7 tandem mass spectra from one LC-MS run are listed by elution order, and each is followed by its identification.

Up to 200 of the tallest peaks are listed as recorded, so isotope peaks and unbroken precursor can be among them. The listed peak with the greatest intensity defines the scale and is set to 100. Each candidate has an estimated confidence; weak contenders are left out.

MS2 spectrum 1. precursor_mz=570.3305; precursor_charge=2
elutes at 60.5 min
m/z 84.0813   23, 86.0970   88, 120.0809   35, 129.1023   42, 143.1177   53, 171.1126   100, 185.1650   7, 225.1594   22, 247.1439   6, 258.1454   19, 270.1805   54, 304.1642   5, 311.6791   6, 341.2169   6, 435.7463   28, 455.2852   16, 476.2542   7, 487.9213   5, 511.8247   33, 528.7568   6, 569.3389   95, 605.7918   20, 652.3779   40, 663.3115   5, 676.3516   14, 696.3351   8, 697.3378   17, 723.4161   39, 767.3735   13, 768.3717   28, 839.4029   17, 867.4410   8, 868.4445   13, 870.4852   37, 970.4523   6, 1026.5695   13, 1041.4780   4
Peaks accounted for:
  652.3779 y5
  723.4161 y6 +A
  870.4852 y7 +F
  435.7463 y7++
  1026.5695 y9 +GV
  171.1126 b2 +IG
  270.1805 b3 +V
  129.1023 y1-H2O
  143.1177 a2
  247.1439 internal VF
  258.1454 internal ASV
  304.1642 internal GVF
  84.0813 K-NH3 immonium
  86.0970 L/I immonium
  120.0809 F immonium
Proposed peptide: IGVFASVYRK
Confidence: 0.99

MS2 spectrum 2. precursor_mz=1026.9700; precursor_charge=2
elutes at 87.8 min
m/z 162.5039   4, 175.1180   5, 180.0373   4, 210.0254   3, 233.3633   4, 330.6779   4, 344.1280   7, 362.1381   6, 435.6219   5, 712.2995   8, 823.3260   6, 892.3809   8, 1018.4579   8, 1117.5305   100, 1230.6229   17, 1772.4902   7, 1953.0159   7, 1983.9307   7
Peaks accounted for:
  175.1180 y1 +R
  892.3809 y7
  1117.5305 y9 +PK
  1230.6229 y10 +L
  362.1381 b3 +MTE
  823.3260 b7
  344.1280 b3-H2O
  1018.4579 precursor-NH3++
Proposed peptide: MTEFADQLPKDEC[Carbamidomethyl]EALR
Confidence: 0.90

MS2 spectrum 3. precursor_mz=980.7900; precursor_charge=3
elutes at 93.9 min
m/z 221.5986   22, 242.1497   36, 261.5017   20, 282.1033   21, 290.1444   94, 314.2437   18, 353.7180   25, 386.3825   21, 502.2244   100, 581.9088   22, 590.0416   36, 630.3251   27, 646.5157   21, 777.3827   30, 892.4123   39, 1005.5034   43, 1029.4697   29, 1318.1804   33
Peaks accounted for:
  290.1444 y2 +DR
  502.2244 y4 +PD
  630.3251 y5 +K
  777.3827 y6 +F
  892.4123 y7 +D
  1005.5034 y8 +I
  1029.4697 y18++
  242.1497 b2 +IQ
Proposed peptide: IQVLHEYTGEQTNDSGYIDFKPDDR
Confidence: 0.90

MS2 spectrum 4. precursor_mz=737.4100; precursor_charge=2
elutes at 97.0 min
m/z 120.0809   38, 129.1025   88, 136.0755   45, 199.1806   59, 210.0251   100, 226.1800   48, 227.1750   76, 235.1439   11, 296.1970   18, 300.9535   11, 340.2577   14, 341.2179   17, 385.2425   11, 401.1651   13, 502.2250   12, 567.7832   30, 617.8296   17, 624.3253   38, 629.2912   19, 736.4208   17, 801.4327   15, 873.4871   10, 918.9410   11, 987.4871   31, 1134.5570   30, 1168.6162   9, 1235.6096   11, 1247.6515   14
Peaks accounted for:
  801.4327 y7
  987.4871 y9 +GE
  1134.5570 y10 +F
  567.7832 y10++
  1247.6515 y11 +L
  624.3253 y11++
  227.1750 b2 +II
  340.2577 b3 +L
  199.1806 a2
  120.0809 F immonium
  136.0755 Y immonium
Proposed peptide: IILFGEHAVVYGR
Confidence: 0.90

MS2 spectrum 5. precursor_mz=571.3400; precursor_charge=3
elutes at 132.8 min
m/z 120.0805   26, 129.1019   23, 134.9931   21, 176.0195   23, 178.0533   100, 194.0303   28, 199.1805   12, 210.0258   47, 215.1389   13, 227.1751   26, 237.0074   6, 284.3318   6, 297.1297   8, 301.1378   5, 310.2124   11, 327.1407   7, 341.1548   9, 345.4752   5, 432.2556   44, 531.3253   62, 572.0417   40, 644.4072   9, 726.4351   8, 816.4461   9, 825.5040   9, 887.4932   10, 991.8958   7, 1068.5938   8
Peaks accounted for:
  432.2556 y4
  531.3253 y5 +V
  644.4072 y6 +I
  816.4461 y8 +GD
  887.4932 y9 +A
  726.4351 b6
  825.5040 b7 +V
  1068.5938 b10 +AGD
Proposed peptide: IKIEELVAGDIVSIGR
Confidence: 0.90

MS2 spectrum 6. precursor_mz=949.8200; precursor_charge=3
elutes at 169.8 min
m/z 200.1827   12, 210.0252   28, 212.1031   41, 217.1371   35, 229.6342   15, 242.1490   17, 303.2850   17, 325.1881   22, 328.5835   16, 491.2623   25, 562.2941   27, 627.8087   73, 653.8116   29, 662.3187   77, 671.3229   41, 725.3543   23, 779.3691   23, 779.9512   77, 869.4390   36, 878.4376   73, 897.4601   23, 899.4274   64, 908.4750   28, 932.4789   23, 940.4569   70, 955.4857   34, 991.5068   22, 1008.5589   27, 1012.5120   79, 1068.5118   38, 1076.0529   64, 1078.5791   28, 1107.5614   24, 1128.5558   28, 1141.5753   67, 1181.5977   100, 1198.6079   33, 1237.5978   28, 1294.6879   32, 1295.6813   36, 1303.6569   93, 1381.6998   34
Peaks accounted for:
  491.2623 y4
  562.2941 y5 +A
  725.3543 y6 +Y
  940.4569 y8 +NT
  1068.5118 y9 +Q
  1181.5977 y10 +L
  1294.6879 y11 +L
  1381.6998 y12 +S
  1295.6813 y11 M+1
Proposed peptide: IVPPIFDSNQLNQSLLQNTYATGWK
Confidence: 0.90

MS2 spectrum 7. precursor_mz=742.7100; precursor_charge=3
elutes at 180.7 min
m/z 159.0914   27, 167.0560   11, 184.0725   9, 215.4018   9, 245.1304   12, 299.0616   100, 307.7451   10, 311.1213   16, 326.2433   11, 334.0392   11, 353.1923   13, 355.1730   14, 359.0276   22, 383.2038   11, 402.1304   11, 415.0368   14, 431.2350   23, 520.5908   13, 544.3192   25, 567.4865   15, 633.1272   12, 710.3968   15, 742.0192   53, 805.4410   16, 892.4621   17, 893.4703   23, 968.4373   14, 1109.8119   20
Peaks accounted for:
  431.2350 y4
  544.3192 y5 +I
  892.4621 y8 +SNF
  245.1304 b2 +IM
  159.0914 W immonium
Proposed peptide: IMIYNGDLDLWSNFIGAQR
Confidence: 0.90

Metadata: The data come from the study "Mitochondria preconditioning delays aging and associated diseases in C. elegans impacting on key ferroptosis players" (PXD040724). The origin of the sample is Caenorhabditis elegans. Experimental condition: material: whole worms; extract: tryptic digest of worm lysate. For digestion, trypsin was used. Analysis was carried out on Q Exactive.